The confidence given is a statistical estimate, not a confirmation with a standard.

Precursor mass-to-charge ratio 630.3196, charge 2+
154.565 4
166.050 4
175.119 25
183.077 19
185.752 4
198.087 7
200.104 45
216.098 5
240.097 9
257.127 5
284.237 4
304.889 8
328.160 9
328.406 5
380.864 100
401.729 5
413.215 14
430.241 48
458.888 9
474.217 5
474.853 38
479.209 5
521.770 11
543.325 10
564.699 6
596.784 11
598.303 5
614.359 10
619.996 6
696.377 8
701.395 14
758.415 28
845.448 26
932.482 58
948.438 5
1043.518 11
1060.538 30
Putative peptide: AQQSSGSALPSAR
Posterior probability: 99%
Modified residues: none | Precursor mass error: -1.5 ppm | Observed mass: 1258.625 Da | Order not fixed by the main ion series: A1-Q2, P10-A12
Peak assignments: 175.119 [y1], 183.077 [b2-NH3], 198.087 [internal-QS-H2O], 200.104 [b2], 216.098 [internal-QS], 328.160 [b3], 413.215 [y4-NH3], 430.241 [y4], 521.770 [y11-H2O^2], 543.325 [y5], 614.359 [y6], 701.395 [y7], 758.415 [y8], 845.448 [y9], 932.482 [y10], 1043.518 [y11-NH3], 1060.538 [y11]

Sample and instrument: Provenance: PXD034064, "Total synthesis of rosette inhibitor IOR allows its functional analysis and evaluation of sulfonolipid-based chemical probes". Proteins were cut into peptides with trypsin.